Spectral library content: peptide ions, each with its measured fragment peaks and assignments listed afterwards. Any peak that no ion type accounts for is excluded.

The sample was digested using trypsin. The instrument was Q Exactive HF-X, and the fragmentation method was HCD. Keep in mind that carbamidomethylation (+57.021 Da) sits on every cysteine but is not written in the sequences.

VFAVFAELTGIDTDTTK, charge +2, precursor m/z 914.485
120.0826	21	imm F
129.1040	7	y1-H2O
143.1197	7	internal AV-CO
147.1146	4	y1
171.1156	4	internal AV
187.1459	3	internal LT-CO
191.1203	5	internal FA-CO
215.1418	3	internal LT
219.1160	18	internal FA
219.1520	22	a2
247.1474	54	b2
314.1734	2	internal AEL
318.1855	100	b3
348.1567	5	internal FAE
349.2145	9	y3
417.2549	17	b4
447.2303	3	internal VFAE
461.2481	3	internal FAEL
464.2392	5	y4
465.2555	13	internal FAVF
564.3254	4	b5
565.2899	17	y5
607.3691	3	a6
635.3610	4	b6
680.3178	20	y6
764.4065	4	b7
793.4025	8	y7
850.4276	42	y8
951.4745	45	y9
1064.5605	25	y10
1175.5908	5	y11-H2O
1193.6016	26	y11
1264.6423	27	y12
1411.7130	40	y13
1510.7729	8	y14
Estimated probability: 99%

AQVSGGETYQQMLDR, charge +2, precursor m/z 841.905
136.0772	4	imm Y
172.1108	3	a2
175.1219	19	y1
183.0791	20	b2-NH3
187.1107	5	internal VS
200.1058	100	b2
290.1491	8	y2
299.1755	22	b3
331.1289	2	internal SGGE
368.1990	2	b4-H2O
369.1836	2	b4-NH3
386.2096	5	b4
403.2375	8	y3
425.2165	2	b5-H2O
443.2343	2	b5
534.2784	8	y4
629.2951	2	b7
662.3383	9	y5
692.8281	2	y12^2+
730.3472	1	b8
733.3539	2	y13-H2O^2+
742.3633	2	y13^2+
773.3705	3	y6-NH3
790.3976	11	y6
797.3828	2	y14-H2O^2+
953.4633	12	y7
1054.5106	18	y8
1183.5616	6	y9
1240.5839	13	y10
1297.6019	23	y11
1366.6302	3	y12-H2O
1384.6351	48	y12
1465.6879	2	y13-H2O
1483.7048	19	y13
Estimated probability: 99%

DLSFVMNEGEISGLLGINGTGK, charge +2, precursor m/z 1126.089
120.0821	38	imm F
147.1151	22	y1
229.1214	23	b2
298.1434	38	b3-H2O
362.2074	43	y4
445.2167	71	b4-H2O
463.2242	29	b4
476.2513	100	y5
562.2902	63	b5
646.3607	88	y7
759.4464	41	y8
929.5561	56	y10
936.4359	29	b8
1016.5919	99	y11
1129.6726	24	y12
1315.7350	66	y14
1689.8768	41	y17
Estimated probability: 99%